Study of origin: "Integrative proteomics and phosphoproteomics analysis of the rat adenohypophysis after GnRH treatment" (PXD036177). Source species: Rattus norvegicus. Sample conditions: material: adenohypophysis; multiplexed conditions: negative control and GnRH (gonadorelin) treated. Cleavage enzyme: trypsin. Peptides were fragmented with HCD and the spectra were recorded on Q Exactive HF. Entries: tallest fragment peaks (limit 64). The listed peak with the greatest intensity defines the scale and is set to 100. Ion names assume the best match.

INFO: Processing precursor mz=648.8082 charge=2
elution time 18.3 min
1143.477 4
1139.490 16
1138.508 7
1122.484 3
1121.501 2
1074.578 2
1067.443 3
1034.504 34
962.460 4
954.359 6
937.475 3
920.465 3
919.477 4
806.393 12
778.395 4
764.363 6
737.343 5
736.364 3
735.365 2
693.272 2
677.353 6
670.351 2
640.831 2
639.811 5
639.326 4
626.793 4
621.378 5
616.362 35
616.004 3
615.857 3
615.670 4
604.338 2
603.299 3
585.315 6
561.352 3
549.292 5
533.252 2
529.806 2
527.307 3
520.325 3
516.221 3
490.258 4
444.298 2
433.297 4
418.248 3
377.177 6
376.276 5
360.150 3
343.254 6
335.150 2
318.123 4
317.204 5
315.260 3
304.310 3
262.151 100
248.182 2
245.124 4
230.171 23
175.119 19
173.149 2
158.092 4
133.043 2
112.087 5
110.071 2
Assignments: 112.087 immonium R-17, 133.043 immonium C(cam), 158.092 y(1)-17, 175.119 y(1), 230.171 tag ion, 315.260 a(1), 318.123 y(2)-17, 335.150 y(2), 343.254 b(1), 444.298 b(2), 516.221 y(4)-17, 533.252 y(4), 604.338 b(3), 639.811 precursor-18(2+), 693.272 y(5), 736.364 a(4), 764.363 b(4), 954.359 y(7), 962.460 b(6), 1122.484 b(7)
Assignment: [TMT6plex]-LTC[Carbamidomethyl]C[Carbamidomethyl]PTC[Carbamidomethyl]R (confident)
Calculated monoisotopic mass: 1295.5987 Da; Precursor error: +2.4 ppm; Matched intensity: 24%; Cleavages seen: 6 of 7; Taxon: Rattus norvegicus